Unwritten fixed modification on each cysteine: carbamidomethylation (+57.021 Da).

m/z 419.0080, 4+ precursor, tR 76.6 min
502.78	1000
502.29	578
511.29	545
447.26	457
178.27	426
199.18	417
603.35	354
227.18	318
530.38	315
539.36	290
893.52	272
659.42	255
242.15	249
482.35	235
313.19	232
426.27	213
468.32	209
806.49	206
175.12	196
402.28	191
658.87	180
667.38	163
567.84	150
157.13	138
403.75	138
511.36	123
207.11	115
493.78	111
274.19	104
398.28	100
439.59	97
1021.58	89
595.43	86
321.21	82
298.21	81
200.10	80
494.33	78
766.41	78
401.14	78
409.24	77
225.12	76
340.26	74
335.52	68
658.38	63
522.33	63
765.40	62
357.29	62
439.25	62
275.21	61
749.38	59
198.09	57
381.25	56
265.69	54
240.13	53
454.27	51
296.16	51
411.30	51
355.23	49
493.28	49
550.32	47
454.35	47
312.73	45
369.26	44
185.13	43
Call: LLLQAIQSFEKKVR (prob. 99%)
PTMs: none; Formula: C77H133N21O20; Source protein: Inhibitor of nuclear factor kappa-B kinase subunit beta (IKBKB, O14920); Residues: 593-606; Residues the ladder does not order: none
Fragment matches:
| m/z | ion |
|---|---|
| 502.78 | y8-NH3(2+) |
| 502.29 | y8-H2O(2+) |
| 511.29 | y8(2+) |
| 447.26 | y7(2+) |
| 199.18 | a2 |
| 603.35 | y10(2+) |
| 227.18 | b2 |
| 530.38 | y4 |
| 539.36 | b5 |
| 893.52 | y7 |
| 659.42 | y5 |
| 242.15 | LQ internal |
| 313.19 | LQA internal |
| 426.27 | LLQA internal |
| 468.32 | b4 |
| 806.49 | y6 |
| 175.12 | y1 |
| 402.28 | y3 |
| 658.87 | y11-NH3(2+) |
| 667.38 | y11(2+) |
| 567.84 | y9(2+) |
| 157.13 | AI-CO internal |
| 403.75 | y6(2+) |
| 511.36 | a5 |
| 274.19 | y2 |
| 1021.58 | y8 |
| 321.21 | y5-H2O(2+) |
| 200.10 | QA internal |
| 340.26 | b3 |
| 658.38 | y11-H2O(2+) |
| 522.33 | b5-NH3 |
| 265.69 | y4(2+) |
| 355.23 | LLQ internal |
| 185.13 | AI internal |

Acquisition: organism=Homo sapiens. Experimental condition: material: recombinant IKKbeta with IkBalpha peptide. Protease: trypsin. Measured on Orbitrap Fusion Lumos.